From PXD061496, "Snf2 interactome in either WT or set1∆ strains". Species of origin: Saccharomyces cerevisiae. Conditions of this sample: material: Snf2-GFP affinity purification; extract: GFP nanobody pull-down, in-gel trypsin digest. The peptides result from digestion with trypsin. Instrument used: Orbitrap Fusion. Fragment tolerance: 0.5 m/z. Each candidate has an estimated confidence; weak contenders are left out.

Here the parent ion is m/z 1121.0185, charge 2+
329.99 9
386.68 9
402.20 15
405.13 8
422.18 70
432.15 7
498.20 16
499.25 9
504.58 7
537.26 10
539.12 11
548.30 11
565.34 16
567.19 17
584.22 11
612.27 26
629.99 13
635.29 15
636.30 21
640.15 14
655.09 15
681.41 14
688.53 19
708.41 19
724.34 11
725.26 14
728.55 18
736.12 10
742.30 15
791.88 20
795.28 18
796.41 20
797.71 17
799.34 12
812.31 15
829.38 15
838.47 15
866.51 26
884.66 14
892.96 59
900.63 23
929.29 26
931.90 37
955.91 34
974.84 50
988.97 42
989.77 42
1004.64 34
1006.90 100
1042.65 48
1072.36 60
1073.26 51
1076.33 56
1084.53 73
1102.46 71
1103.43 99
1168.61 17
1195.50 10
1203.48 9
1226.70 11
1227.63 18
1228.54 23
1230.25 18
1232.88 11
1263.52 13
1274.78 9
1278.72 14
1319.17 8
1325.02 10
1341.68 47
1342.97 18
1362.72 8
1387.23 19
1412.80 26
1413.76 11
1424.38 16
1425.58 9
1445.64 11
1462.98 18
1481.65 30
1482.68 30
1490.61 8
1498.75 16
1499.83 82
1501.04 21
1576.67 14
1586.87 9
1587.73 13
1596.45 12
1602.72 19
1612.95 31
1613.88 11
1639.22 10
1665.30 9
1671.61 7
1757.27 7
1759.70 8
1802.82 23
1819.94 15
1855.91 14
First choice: ISNANEISANTN(deam)NTC(cam)TISTSK
Confidence: 65%
Also possible: ISNANEISANTNN(deam)TC(cam)TISTSK (confidence 20%); ISNANEISAN(deam)TNNTC(cam)TISTSK (confidence 15%)
The fragments leave the site open.
Protein's organism: Saccharomyces cerevisiae
Neutral mass: 2240.022 Da
What each peak is (top candidate): y4 (422.18) | y6 (636.30) | y7 (796.41) | y11 (1227.63) | y12 (1341.68) | y13 (1412.80) | y14 (1499.83) | y15 (1612.95) | y17 (1855.91) | b8 (829.38) | b9 (900.63) | b14 (1445.64) | b17 (1819.94) | b6-NH3 (612.27) | b15-H2O (1587.73) | b17-NH3 (1802.82) | y13+i (1413.76) | y15+i (1613.88)